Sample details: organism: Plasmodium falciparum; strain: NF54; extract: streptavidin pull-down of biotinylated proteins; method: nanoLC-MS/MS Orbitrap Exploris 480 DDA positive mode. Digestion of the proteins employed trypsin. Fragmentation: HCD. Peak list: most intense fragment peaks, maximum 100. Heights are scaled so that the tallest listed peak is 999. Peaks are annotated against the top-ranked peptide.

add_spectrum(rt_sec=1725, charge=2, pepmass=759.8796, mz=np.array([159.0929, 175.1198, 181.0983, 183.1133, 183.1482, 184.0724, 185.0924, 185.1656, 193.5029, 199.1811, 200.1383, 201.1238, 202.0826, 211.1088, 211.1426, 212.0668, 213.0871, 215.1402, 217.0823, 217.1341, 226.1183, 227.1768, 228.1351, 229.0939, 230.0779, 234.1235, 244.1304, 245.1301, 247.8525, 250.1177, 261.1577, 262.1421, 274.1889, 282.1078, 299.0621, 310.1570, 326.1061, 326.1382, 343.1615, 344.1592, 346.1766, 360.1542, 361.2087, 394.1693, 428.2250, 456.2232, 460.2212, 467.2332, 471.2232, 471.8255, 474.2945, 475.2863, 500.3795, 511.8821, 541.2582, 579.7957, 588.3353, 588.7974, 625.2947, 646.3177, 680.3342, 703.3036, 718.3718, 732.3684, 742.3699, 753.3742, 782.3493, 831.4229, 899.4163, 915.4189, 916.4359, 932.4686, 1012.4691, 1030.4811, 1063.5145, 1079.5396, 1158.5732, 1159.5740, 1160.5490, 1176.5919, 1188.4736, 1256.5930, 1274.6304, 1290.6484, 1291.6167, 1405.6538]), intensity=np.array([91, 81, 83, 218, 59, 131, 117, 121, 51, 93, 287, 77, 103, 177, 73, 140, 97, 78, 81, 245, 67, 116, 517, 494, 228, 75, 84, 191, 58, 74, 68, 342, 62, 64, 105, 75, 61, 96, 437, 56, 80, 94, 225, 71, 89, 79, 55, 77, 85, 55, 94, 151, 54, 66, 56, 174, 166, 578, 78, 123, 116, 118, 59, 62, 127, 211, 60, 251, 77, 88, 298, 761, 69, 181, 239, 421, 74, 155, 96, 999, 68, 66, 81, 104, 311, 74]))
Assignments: 1176.5919 is y10, 932.4686 is y8, 588.7974 is y10++, 228.1351 is b2, 343.1615 is b3, 1079.5396 is y9, 262.1421 is y2, 1291.6167 is y11, 200.1383 is a2, 831.4229 is y7, 217.1341 is internal-PF-CO, 230.0779 is internal-ND, 361.2087 is y3, 245.1301 is internal-PF, 211.1088 is b2-NH3, 579.7957 is y10-H2O++, 588.3353 is y5, 1159.5740 is y10-NH3, 646.3177 is y11++, 703.3036 is internal-PFTNEN, 185.0924 is internal-DP-CO, 202.0826 is internal-ND-CO, 213.0871 is internal-DP, 326.1382 is b3-NH3, 474.2945 is y4, 360.1542 is internal-DPF, 471.2232 is internal-NENI, 244.1304 is y2-H2O, 346.1766 is internal-PFT, 1405.6538 is y12, 1158.5732 is y10-H2O, 460.2212 is internal-PFTN
Possible peptides:
1. INDPFTNENIVDK (99%)
Formula: C66H103N17O24
Monoisotopic mass: 1517.7362 Da
Precursor mass error: +5.6 ppm
Matched intensity: 58%
Backbone bonds with an ion: 10 of 12
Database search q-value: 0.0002
Stretches of unproven order: N7-E8, D12-K13